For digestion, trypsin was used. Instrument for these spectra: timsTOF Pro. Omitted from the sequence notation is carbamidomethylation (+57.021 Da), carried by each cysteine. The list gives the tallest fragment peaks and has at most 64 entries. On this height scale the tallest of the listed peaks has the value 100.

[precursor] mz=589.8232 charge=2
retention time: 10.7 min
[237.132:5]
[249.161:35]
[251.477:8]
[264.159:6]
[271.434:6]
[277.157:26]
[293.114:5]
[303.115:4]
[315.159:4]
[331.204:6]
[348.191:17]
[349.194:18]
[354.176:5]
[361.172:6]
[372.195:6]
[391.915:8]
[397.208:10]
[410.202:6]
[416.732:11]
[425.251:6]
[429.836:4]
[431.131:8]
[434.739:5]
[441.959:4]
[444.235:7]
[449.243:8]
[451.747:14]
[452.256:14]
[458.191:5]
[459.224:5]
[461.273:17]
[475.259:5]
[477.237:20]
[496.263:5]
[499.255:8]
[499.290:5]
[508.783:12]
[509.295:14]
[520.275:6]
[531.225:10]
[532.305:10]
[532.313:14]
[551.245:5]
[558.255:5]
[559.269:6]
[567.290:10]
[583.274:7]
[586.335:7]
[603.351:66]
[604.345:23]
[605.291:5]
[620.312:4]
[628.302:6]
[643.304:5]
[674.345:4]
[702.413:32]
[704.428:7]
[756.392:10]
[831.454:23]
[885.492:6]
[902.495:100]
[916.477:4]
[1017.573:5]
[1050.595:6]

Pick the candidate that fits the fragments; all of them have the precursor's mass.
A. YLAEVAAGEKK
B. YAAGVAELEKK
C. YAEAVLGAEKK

Answer: A
Count the b and y ions that match: 10 for A, 0 for B and 1 for C.

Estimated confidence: 99%
Fragment annotation: 249.161 a2 | 277.157 b2 | 348.191 b3 | 451.747 y9^2 | 459.224 b4-H2O | 461.273 y4 | 477.237 b4 | 499.290 y10-H2O^2 | 532.305 y5 | 603.351 y6 | 702.413 y7 | 831.454 y8 | 902.495 y9